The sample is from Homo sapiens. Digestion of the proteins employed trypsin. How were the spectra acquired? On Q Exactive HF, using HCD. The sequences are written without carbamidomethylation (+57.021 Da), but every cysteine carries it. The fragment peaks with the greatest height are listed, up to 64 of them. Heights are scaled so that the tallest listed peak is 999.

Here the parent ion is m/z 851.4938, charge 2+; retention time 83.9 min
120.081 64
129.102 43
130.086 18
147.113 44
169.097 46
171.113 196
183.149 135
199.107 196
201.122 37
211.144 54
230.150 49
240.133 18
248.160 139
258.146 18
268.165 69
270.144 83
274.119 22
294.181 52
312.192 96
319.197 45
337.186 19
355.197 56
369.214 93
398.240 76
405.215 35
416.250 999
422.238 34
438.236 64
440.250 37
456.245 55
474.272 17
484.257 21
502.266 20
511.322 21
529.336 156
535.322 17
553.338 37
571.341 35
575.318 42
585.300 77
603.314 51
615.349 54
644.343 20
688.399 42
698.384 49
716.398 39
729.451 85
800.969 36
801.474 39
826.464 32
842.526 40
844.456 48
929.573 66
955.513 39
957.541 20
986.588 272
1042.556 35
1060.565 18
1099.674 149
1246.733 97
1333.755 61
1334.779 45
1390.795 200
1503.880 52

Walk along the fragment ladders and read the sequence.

The neutral mass is 1700.973 Da for the 2+ precursor at m/z 851.4938.

y ions read from the C-terminal end; the starting point is water plus a proton (19.018):
y1 147.113: +128.095 = K
y2 248.160: +101.047 = T
y3 319.197: +71.037 = A
y4 416.250: +97.053 = P
y5 529.336: +113.086 = L/I
y7 729.451: +200.115 = a gap that may be L/I + S, or T + V (this step gives no order)
y9 929.573: +200.122 = a gap that may be L/I + S, or T + V (this step gives no order)
y10 986.588: +57.015 = G
y11 1099.674: +113.086 = L/I
y12 1246.733: +147.059 = F
y14 1390.795: +144.062 = a gap that may be G + S (this step gives no order)
y15 1503.880: +113.085 = L/I
The whole peptide (MH+) lies 198.10 above the last y ion, matching a gap that may be P + T (this step gives no order)

b ions in order from the N-terminus, measured from a proton (1.007):
b2 199.107: +198.100 = a gap that may be P + T (this step gives no order)
b3 312.192: +113.085 = L/I
b4 369.214: +57.022 = G
b5 456.245: +87.031 = S
b6 603.314: +147.069 = F
b7 716.398: +113.084 = L/I
b? 1060.565: +344.167 = a stretch that the mass alone does not identify

Across the two ladders, b 1060.565 to the complement of y 729.451: 87.03 = S
Across the two ladders, b 1060.565 to the complement of y 529.336: 113.09 = L/I

What the steps support is {198.100}LGSFLG{200.122}SLLPATK; they leave the rest open. Leu and Ile weigh the same, so both are written L.

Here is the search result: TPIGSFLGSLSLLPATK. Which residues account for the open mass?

198.100: TP, 198.100 by calculation
200.122: SL, 200.116 by calculation
The peptide's calculated mass is 1700.971 Da.

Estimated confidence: confident, 99%
Peak assignments: y1 +K 147.113, y2 +T 248.160, y3 +A 319.197, y4 +P 416.250, y5 +L 529.336, y7 +SL 729.451, y9 +SL 929.573, y10 +G 986.588, y11 +L 1099.674, y12 +F 1246.733, y14 +GS 1390.795, y15 +I 1503.880, y16²⁺ +P 800.969, b2 +TP 199.107, b3 +I 312.192, b4 +G 369.214, b5 +S 456.245, b6 +F 603.314, b7 +L 716.398, b11 1060.565, y1-H2O 129.102, y1-NH3 130.086, y2-H2O 230.150, y4-H2O 398.240, y5-H2O 511.322, b3-H2O 294.181, b5-H2O 438.236, b6-H2O 585.300, b7-H2O 698.384, b11-H2O 1042.556, a2 171.113, a6 575.318, a7 688.399, internal PA 169.097, internal PI-CO 183.149, internal SL 201.122, internal PI 211.144, internal IGS-H2O 240.133, internal IGS 258.146, internal PIG 268.165, internal PAT 270.144, internal PIGS 355.197, internal IGSF 405.215, internal PIGSF 502.266, internal PIGSFL 615.349, immonium F 120.081, y16²⁺ isotope 801.474